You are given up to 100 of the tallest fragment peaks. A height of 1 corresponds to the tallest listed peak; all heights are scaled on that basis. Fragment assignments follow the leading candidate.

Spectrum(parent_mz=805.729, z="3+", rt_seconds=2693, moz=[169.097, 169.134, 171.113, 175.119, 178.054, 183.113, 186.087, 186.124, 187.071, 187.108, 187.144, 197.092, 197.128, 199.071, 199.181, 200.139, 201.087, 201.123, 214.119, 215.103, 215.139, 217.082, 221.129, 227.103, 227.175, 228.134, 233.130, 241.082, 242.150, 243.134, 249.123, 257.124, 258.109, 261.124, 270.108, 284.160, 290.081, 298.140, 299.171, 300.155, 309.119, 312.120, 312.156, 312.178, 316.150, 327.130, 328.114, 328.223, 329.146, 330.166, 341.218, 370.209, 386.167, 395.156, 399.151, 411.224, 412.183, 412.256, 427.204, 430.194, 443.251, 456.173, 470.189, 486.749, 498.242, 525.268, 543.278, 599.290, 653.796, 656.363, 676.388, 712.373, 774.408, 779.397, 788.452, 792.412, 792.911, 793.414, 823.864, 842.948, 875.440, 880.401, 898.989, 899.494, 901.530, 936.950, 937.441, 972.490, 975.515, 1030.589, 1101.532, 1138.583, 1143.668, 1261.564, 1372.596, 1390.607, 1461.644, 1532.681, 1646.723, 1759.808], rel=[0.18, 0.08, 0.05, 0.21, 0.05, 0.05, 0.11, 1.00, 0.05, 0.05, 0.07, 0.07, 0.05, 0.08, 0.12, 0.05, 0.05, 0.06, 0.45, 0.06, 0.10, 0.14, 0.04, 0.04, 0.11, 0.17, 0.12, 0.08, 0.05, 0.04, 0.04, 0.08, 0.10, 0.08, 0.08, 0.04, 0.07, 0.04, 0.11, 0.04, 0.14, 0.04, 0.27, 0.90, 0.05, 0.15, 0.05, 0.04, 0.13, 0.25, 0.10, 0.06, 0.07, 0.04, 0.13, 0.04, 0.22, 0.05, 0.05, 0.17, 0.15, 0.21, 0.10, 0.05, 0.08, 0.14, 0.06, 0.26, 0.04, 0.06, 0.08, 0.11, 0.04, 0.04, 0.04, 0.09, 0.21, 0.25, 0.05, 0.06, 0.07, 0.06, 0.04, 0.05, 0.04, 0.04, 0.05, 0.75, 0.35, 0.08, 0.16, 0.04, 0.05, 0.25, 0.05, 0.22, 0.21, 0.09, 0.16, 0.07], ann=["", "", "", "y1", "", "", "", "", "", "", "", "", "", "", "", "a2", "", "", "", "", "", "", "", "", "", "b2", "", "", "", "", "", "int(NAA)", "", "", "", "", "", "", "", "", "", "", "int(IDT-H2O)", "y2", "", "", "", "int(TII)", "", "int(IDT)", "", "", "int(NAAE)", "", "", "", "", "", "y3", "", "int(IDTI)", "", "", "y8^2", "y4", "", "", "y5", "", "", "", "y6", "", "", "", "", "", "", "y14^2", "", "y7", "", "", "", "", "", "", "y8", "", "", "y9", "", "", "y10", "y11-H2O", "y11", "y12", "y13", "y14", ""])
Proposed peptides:
1) NIDTIIVNAAEC[+57.0215]EPYITADHR (85%)
2) NIDTIVINAAEC[+57.0215]EPYITADHR (15%)
Elemental formula: C103H163N29O36S | Backbone bonds with an ion: 15 of 20 | Species: Tepidanaerobacter acetatoxydans | Measured neutral mass: 2414.165 Da

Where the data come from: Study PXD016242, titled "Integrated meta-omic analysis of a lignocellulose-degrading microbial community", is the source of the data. Recorded for this sample: organism: SEM1b microbial consortium (Ruminiclostridium thermocellum, Coprothermobacter proteolyticus, Methanothermobacter thermautotrophicus and others); material: cells from culture; medium: spruce cellulose medium; time: 23 h. Digestion of the proteins employed trypsin. Mass spectrometer: Q Exactive. Fragmentation method: HCD.